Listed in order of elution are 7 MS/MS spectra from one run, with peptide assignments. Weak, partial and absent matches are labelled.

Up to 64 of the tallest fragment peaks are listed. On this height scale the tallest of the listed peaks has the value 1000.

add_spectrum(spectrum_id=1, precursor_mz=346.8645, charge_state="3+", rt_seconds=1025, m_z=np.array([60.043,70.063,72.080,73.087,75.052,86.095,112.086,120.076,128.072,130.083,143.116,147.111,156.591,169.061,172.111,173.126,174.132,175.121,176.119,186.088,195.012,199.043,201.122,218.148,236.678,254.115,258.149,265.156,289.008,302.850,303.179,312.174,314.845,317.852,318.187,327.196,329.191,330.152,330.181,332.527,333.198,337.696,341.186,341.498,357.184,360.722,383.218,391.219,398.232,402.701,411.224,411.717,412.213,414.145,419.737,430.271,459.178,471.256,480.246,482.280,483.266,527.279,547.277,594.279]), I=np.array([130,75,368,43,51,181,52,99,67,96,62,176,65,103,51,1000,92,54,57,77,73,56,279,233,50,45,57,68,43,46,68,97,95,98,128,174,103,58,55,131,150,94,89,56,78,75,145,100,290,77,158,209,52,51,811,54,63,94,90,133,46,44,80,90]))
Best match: SLGQK[Carbamyl]VAHR 0.90
Chemical formula: C43H75N17O13
Monoisotopic mass: 1037.5730 Da
Intensity explained: 50%
Bonds covered: 8 of 8
Peaks accounted for:
72.08  Imm-V
86.10  Imm-L/I
112.09  Imm-R-NH3
156.59  y2 2+
173.13  a2
174.13  a2 isotope
175.12  y1
186.09  internal-GQ
201.12  b2
258.15  b3
312.17  y2
317.85  y8 3+
327.20  y5 2+
341.19  parent-NH3 3+
383.22  y3
391.22  y6 2+
411.22  y7-NH3 2+
419.74  y7 2+
482.28  y4

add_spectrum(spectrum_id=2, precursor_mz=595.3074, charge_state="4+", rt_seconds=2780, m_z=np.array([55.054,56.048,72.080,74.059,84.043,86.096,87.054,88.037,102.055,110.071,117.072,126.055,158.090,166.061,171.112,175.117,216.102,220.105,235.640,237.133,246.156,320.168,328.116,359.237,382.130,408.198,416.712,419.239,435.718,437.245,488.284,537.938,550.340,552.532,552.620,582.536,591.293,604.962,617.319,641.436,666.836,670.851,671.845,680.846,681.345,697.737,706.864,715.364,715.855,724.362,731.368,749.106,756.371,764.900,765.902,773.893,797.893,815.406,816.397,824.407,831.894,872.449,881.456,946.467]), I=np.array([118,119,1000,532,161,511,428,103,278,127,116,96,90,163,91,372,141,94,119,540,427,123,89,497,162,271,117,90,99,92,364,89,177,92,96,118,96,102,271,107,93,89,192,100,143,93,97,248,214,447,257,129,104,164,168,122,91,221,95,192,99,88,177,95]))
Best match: unassigned

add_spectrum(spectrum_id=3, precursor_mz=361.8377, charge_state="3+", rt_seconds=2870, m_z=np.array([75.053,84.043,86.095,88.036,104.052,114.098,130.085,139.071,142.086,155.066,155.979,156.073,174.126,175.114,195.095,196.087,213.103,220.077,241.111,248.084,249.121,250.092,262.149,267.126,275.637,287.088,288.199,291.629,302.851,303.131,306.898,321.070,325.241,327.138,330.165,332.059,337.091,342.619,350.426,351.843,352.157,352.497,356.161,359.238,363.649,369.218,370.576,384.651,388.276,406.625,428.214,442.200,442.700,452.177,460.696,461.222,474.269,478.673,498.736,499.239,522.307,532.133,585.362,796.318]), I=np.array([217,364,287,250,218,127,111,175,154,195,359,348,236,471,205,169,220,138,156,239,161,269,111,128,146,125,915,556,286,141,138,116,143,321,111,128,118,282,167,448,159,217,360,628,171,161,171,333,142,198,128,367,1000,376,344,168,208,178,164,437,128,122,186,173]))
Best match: SLLEEDAIR with a potassium ion in place of a proton (+37.956 Da); the site is not settled 0.90
Peaks accounted for:
84.04  Imm-E-H2O
86.10  Imm-L/I
288.20  y2
356.16  parent-NH3 3+
359.24  y3
442.20  y7 2+
474.27  y4
498.74  y8 2+
796.32  b7

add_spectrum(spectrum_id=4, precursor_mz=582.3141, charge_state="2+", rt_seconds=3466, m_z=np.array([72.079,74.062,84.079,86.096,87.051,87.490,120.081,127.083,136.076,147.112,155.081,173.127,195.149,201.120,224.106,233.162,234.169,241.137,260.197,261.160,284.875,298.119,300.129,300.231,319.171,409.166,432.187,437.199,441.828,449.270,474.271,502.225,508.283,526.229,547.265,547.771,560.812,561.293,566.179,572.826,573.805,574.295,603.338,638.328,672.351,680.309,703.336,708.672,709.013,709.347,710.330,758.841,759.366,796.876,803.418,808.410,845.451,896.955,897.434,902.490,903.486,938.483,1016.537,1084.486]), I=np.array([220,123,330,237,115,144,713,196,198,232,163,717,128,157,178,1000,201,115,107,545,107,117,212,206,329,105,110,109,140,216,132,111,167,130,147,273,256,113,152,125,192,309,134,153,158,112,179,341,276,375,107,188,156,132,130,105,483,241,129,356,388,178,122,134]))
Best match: none found

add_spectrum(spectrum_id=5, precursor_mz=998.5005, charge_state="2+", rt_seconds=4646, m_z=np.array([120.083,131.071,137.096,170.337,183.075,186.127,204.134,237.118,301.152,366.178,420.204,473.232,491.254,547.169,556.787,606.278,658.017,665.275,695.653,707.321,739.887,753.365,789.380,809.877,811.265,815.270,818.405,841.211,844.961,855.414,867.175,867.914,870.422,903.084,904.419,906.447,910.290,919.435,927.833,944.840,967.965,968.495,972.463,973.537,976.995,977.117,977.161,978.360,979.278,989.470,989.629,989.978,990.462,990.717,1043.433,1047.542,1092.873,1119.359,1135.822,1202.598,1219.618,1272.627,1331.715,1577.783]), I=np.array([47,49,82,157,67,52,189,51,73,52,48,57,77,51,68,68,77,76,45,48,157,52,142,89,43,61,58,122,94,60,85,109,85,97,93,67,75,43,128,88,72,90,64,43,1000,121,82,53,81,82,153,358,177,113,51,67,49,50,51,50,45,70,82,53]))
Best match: AATYEEIK[Carbamyl]DAIKEASEGK 0.30; else AATYEEIKDAIK[Carbamyl]EASEGK 0.10; else other 0.60
Peaks accounted for (best match):
204.13  y2
420.20  y4
473.23  y5-H2O
491.25  y5
665.28  b6
753.37  b13 2+
867.91  y15-H2O 2+
989.98  parent-NH3 2+
1047.54  y10
1331.72  y12

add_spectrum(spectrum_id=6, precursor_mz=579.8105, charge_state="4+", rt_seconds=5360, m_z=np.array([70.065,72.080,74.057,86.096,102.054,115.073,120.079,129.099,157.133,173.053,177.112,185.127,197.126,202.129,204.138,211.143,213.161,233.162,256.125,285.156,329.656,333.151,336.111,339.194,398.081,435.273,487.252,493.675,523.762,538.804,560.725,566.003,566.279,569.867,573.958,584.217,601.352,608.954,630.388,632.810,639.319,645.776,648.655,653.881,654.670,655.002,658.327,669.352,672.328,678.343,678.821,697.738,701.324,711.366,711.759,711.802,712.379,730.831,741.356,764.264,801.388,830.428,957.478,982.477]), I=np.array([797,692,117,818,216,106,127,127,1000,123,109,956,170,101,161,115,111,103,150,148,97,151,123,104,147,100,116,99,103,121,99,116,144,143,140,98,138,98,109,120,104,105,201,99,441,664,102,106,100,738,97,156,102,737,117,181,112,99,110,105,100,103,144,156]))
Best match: no peptide assigned

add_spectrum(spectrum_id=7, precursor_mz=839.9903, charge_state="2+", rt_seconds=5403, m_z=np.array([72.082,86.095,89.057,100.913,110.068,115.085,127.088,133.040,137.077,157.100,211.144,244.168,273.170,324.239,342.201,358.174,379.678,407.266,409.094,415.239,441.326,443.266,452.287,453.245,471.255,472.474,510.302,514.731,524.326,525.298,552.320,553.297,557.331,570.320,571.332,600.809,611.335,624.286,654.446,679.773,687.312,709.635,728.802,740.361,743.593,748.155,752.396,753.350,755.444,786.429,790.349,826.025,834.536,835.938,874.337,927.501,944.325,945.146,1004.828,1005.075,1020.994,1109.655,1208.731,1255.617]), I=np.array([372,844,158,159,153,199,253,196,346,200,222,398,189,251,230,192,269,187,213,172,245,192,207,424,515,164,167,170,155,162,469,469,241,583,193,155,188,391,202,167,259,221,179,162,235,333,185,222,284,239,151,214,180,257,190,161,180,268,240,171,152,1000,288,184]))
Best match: EGK[Carbamyl]LVPLLTEAGALPK 0.20; else [Carbamyl]-EGKLVPLLTEAGALPK 0.20; else other 0.60
Peaks accounted for (best match):
72.08  Imm-V
86.10  Imm-L/I
244.17  y2
358.17  b3
453.25  b4-H2O
471.26  b4
552.32  b5-H2O
553.30  b5-NH3
570.32  b5
786.43  y8
1109.66  y11
1208.73  y12

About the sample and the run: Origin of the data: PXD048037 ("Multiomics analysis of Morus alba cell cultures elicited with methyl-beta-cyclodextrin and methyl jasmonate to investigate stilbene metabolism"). The sample derives from Morus alba. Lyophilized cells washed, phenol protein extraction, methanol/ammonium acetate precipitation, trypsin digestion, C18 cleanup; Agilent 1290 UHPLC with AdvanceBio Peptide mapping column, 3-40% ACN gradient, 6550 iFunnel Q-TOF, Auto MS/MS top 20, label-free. Recorded for this sample: material: suspension culture cells; extract: total protein, phenol extraction, tryptic digest. enzyme=trypsin. The spectra come from 6550 iFunnel Q-TOF LC/MS, and fragmentation was by CID.